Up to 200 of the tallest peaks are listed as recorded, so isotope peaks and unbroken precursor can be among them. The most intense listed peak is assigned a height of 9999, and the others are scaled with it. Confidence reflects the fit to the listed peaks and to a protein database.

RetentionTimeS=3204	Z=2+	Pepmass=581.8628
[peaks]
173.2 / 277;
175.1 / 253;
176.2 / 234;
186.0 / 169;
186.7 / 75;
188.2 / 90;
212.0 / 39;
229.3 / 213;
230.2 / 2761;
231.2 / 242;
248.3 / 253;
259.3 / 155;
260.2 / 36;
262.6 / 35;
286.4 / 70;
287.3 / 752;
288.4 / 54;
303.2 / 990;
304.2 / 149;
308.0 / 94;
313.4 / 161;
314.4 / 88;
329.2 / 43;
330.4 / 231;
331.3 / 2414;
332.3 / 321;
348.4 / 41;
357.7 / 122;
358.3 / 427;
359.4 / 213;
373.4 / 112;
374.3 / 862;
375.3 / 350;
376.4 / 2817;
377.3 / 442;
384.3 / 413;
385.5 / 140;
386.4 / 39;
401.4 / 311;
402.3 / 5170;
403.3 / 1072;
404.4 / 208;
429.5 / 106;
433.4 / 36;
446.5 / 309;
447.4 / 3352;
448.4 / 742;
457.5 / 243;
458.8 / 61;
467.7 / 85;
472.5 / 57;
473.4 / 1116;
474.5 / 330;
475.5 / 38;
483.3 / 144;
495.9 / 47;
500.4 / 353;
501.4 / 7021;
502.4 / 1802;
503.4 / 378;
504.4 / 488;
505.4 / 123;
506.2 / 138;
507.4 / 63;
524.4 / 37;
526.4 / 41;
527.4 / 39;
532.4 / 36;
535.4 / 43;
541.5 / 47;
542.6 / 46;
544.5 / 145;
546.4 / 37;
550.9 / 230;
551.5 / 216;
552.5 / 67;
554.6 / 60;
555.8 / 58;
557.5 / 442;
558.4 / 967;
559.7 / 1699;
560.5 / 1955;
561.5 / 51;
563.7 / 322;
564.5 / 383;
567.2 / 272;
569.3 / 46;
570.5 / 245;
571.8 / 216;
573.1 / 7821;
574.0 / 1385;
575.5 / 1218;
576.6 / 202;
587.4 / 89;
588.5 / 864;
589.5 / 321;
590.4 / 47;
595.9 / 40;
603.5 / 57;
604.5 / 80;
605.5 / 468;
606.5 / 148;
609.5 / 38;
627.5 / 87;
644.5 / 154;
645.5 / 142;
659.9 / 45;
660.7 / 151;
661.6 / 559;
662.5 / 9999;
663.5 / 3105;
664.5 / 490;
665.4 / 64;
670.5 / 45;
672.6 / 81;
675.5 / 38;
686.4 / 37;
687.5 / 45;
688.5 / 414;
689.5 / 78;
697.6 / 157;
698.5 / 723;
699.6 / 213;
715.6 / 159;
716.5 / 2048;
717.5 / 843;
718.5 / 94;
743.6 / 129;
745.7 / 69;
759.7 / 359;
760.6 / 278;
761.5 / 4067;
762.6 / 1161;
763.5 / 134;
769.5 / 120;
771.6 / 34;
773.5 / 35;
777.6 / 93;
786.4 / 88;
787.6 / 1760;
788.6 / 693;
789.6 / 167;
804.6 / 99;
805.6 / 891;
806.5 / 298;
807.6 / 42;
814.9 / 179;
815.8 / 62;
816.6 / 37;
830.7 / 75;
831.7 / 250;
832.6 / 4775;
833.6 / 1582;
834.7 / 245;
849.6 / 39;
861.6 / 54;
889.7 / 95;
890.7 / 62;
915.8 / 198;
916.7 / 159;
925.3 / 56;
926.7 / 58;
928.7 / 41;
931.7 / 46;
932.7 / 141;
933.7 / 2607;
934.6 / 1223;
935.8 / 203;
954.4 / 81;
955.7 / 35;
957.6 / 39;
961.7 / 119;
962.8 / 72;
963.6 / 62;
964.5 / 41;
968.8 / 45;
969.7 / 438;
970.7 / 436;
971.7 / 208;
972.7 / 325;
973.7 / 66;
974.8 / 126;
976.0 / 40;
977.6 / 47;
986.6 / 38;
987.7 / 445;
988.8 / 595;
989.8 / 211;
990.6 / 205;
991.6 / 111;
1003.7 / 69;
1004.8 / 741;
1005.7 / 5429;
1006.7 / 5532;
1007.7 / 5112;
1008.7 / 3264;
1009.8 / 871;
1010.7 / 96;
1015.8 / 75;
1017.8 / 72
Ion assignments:
y1: 376.4
y2: 447.4
y3: 575.5
y4: 662.5
y5: 761.5
y6: 832.6
b1: 331.3
b2: 402.3
b3: 501.4
b4: 588.5
b5: 716.5
b6: 787.6
y1-H2O: 358.3
y3-H2O: 557.5
y3-NH3: 558.4
b2-H2O: 384.3
b5-H2O: 698.5
a1: 303.2
a2: 374.3
a3: 473.4
a5: 688.5
precursor-H2O^2: 573.1
y1 M+1: 377.3
b2-H2O M+1: 385.5
b2 M+1: 403.3
y2 M+1: 448.4
b3 M+1: 502.4
y3 M+1: 576.6
b4 M+1: 589.5
y4 M+1: 663.5
b5-H2O M+1: 699.6
b5 M+1: 717.5
y5 M+1: 762.6
b6 M+1: 788.6
y6 M+1: 833.6
Putative peptide: (tmt)-TAVSQAK(tmt) (99%)
PTMs: a TMT 6/10/11-plex tag on the N-terminus and a TMT 6/10/11-plex tag on K7 | Elemental formula: C45[13C]8H93N11[15N]2O15 | Calculated monoisotopic mass: 1161.7123 Da | Precursor mass error: -1.1 ppm | Intensity explained: 56% | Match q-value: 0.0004 | Species: Synechococcus elongatus | Order not shown by the fragments: none

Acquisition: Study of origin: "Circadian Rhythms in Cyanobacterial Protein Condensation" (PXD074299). The sample was prepared from Synechococcus elongatus PCC 7942 = FACHB-805. The sample: strain: PCC 7942; time: dusk; extract: soluble supernatant fraction. The digestion used trypsin. MS2 spectra: CID, acquired on Orbitrap Fusion Lumos. MS2 resolution: low (0.5 m/z tolerance).